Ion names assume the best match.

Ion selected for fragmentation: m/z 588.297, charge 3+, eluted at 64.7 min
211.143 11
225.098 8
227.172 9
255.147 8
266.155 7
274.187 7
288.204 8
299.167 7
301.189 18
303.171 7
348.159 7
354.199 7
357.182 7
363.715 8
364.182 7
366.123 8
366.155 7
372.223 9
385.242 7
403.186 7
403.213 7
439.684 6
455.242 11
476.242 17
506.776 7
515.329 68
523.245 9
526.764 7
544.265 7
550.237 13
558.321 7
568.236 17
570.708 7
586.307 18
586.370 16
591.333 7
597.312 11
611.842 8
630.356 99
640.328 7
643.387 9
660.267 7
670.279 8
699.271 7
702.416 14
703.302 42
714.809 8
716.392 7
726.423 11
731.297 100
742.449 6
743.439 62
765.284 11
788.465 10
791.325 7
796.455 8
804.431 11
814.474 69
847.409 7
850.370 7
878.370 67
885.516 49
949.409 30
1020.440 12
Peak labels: 288.204 is y2, 515.329 is y4, 630.356 is y5, 743.439 is y6, 372.223 is y6²⁺, 814.474 is y7, 885.516 is y8, 568.236 is b5, 731.297 is b6, 366.155 is b6²⁺, 878.370 is b7, 439.684 is b7²⁺, 949.409 is b8, 1020.440 is b9, 726.423 is y6-NH3, 363.715 is y6-NH3²⁺, 703.302 is a6, 850.370 is a7, 225.098 is HS internal
What it could be:
1. LHSDDYFAALDNLLR	99%
PTMs: none | Monoisotopic mass: 1761.8686 Da | Backbone bonds with an ion: 8 of 14 | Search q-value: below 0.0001 | Precursor neutral mass: 1761.869 Da | Residues whose order the peaks leave open: L1-D5, N12-L13, L14-R15

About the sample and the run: The sample was taken from Arabidopsis thaliana. Sample conditions: extract: IgG bead affinity purification, in-gel tryptic digest. Proteolytic enzyme: trypsin. The mass spectrometer was maXis.